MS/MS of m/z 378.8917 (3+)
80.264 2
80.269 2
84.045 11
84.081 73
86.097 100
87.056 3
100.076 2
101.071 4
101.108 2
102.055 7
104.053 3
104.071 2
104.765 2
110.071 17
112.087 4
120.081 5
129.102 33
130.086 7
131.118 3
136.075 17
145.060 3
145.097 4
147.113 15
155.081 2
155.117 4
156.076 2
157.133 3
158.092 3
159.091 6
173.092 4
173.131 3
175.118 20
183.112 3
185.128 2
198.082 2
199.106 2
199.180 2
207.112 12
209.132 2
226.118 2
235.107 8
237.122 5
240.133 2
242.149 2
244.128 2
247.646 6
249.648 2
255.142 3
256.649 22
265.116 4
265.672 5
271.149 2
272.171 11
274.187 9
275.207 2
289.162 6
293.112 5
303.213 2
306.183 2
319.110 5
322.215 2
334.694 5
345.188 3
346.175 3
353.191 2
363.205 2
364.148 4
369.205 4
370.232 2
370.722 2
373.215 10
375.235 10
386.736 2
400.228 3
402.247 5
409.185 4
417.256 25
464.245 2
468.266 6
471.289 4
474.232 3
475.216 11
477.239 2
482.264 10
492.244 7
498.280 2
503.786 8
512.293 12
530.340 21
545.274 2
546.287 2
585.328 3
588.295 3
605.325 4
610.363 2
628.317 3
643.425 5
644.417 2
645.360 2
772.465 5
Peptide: KAYEIINRK
Estimated confidence: 70%
Alternatives: none
Precursor neutral mass: 1133.653 Da
Assigned peaks:
  147.113 y1
  303.213 y2
  417.256 y3
  209.132 y3++
  530.340 y4
  265.672 y4++
  643.425 y5
  322.215 y5++
  772.465 y6
  386.736 y6++
  468.266 y7++
  503.786 y8++
  363.205 b3
  492.244 b4
  605.325 b5
  129.102 y1-H2O
  130.086 y1-NH3
  400.228 y3-NH3
  183.112 b2-NH3
  345.188 b3-H2O
  346.175 b3-NH3
  474.232 b4-H2O
  475.216 b4-NH3
  101.108 a1
  373.215 precursor-NH3+++
  364.148 internal-AYE
  84.045 imm E-H2O
  84.081 imm K-NH3
  86.097 imm L/I
  87.056 imm N
  102.055 imm E
  112.087 imm R-NH3
  136.075 imm Y

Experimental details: Species of origin: Homo sapiens. Sample conditions: strain: HEK293; material: cell lysate; extract: GFP-Trap affinity pull-down. Enzyme: trypsin. Spectra were recorded on Q Exactive HF-X using HCD fragmentation.